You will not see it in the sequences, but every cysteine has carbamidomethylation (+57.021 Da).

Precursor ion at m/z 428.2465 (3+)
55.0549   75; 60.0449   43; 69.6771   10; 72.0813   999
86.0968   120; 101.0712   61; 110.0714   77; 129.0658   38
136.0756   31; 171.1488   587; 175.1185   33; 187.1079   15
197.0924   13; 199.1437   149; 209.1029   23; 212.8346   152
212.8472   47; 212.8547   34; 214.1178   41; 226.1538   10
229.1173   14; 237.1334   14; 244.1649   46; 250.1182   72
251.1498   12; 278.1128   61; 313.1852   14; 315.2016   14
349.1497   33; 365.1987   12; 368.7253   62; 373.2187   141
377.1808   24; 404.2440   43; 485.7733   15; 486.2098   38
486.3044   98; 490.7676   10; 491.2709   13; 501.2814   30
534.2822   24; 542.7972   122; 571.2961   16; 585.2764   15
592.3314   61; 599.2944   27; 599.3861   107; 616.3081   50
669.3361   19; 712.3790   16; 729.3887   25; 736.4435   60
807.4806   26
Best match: VVNYAHLLPTR
Estimated probability: 99%
Modifications: none; Intensity explained: 79%; Bond coverage: 9 of 10; Precursor neutral mass: 1281.718 Da; Stretches of unproven order: P9-T10
Interpreted peaks: {"72.0813": "imm V", "86.0968": "imm L/I", "110.0714": "imm H", "136.0756": "imm Y", "171.1488": "a2", "175.1185": "y1", "199.1437": "b2", "209.1029": "AH internal", "214.1178": "VN internal", "250.1182": "NY-CO internal", "251.1498": "HL internal", "278.1128": "NY internal", "313.1852": "b3", "349.1497": "NYA internal", "368.7253": "y6²⁺", "373.2187": "y3", "377.1808": "VNY internal", "404.2440": "y7²⁺", "485.7733": "y8²⁺", "486.2098": "NYAH internal", "486.3044": "y4", "534.2822": "y9-NH3²⁺", "542.7972": "y9²⁺", "592.3314": "y10²⁺", "599.3861": "y5", "736.4435": "y6", "807.4806": "y7"}

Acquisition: Species: Cryptococcus neoformans VNI. The study asks how combined iron and copper exposure changes the cytoplasmic proteome of two clinical isolates of Cryptococcus neoformans var. grubii VNI with high and low pathogenicity. Each isolate was grown in minimal medium with or without 50 µM iron plus 500 µM copper, in four biological replicates, and the conditions were compared by label-free quantitative proteomics. Conditions of this sample: strain: clinical isolate 2807 (VNI); material: cytoplasmic protein extract of yeast cells; medium: minimal medium. The digesting enzyme was trypsin. The mass spectrometer used for acquisition was Q Exactive HF.